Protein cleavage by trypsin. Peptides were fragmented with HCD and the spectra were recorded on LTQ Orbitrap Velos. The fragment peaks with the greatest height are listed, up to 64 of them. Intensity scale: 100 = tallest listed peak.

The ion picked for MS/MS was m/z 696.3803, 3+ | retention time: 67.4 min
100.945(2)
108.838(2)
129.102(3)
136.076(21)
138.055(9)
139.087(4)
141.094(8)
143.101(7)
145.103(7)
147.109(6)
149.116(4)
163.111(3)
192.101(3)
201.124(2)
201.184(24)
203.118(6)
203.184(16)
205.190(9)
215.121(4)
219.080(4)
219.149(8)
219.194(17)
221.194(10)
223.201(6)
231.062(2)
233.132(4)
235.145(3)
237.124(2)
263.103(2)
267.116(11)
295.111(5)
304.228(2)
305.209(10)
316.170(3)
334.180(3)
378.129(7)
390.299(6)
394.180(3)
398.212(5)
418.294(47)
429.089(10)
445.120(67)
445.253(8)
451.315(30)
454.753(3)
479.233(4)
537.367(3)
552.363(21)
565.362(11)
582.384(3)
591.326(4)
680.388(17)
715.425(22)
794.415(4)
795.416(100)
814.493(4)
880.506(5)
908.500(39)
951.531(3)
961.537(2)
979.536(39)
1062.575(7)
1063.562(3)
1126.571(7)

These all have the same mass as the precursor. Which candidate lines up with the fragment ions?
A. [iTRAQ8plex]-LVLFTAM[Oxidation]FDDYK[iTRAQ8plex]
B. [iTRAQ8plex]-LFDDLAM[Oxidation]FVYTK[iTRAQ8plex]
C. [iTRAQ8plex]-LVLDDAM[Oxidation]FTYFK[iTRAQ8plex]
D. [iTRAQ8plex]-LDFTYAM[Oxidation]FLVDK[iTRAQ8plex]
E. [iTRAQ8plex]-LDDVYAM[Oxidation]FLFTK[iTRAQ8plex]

(B)

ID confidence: 99%
Fragment assignments:
| m/z | ion |
|---|---|
| 136.076 | immonium Y |
| 219.080 | int. AM[Oxidation] |
| 231.062 | int. DD |
| 263.103 | int. FD |
| 267.116 | int. M[Oxidation]F-CO |
| 295.111 | int. M[Oxidation]F |
| 305.209 | whole tag |
| 378.129 | int. FDD |
| 390.299 | a1+ |
| 394.180 | int. M[Oxidation]FV |
| 418.294 | b1+ |
| 451.315 | y1+ |
| 479.233 | int. LAM[Oxidation]F |
| 537.367 | a2+ |
| 552.363 | y2+ |
| 565.362 | b2+ |
| 680.388 | b3+ |
| 715.425 | y3+ |
| 795.416 | b4+ |
| 814.493 | y4+ |
| 880.506 | a5+ |
| 908.500 | b5+ |
| 951.531 | a6+ |
| 979.536 | b6+ |
| 1062.575 | b7-CH4SO+ |
| 1063.562 | b7-CH4SO+ isotope |
| 1126.571 | b7+ |